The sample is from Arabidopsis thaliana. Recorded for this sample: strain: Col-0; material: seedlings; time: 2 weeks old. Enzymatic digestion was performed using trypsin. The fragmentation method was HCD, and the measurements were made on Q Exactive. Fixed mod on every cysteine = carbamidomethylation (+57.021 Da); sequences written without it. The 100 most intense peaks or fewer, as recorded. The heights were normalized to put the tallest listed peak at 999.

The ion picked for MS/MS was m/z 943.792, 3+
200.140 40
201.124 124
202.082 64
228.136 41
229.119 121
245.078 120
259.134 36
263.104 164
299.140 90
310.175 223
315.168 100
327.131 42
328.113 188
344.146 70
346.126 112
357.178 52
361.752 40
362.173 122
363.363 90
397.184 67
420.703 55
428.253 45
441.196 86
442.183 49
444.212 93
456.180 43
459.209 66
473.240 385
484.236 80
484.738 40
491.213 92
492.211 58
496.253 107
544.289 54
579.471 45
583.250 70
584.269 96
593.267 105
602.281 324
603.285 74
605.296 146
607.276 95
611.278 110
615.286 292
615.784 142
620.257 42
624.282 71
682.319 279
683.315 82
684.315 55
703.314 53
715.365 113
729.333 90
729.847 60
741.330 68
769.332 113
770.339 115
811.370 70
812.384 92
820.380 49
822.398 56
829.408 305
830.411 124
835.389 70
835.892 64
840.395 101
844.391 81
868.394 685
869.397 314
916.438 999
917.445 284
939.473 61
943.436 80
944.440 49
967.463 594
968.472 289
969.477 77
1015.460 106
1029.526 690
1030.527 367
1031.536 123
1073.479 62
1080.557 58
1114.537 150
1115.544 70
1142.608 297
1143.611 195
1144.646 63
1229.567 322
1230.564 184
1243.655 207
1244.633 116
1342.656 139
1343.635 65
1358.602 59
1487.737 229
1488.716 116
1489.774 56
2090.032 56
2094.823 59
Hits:
  VGGD[Dehydrated]GKDAWVFDIDETLLSNIEYYK	55%
  VGGDGKD[Dehydrated]AWVFDIDETLLSNIEYYK	25%
Observed mass: 2828.354 Da
Identified fragments for the first candidate:
200.140 internal NI-CO
201.124 internal LS
202.082 internal SN
228.136 internal NI
229.119 internal DI
245.078 internal DE
263.104 internal FD
299.140 internal YY-CO
310.175 y2
315.168 internal KDA
327.131 internal YY
328.113 internal DET-H2O
344.146 internal DID
346.126 internal DET
357.178 internal NIE
362.173 internal VFD
428.253 internal LLSN
444.212 internal SNIE
456.180 internal EYY
459.209 internal IDET
473.240 y3
484.236 b10++
484.738 b10++ isotope
491.213 internal FDID
492.211 internal FDID isotope
496.253 b6
584.269 y4-H2O
593.267 b7-H2O
602.281 y4
603.285 y4 isotope
611.278 b7
615.286 b12++
615.784 b12++ isotope
682.319 b8
715.365 y5
729.333 b14++
812.384 y6-NH3
829.408 y6
830.411 y6 isotope
835.389 b16-H2O++
835.892 b16-H2O++ isotope
840.395 a9
844.391 b16++
868.394 b9
869.397 b9 isotope
916.438 y7
917.445 y7 isotope
939.473 a10
967.463 b10
968.472 b10 isotope
969.477 b10 2nd isotope
1029.526 y8
1030.527 y8 isotope
1031.536 y8 2nd isotope
1114.537 b11
1115.544 b11 isotope
1142.608 y9
1143.611 y9 isotope
1229.567 b12
1230.564 b12 isotope
1243.655 y10
1342.656 b13
1487.737 y12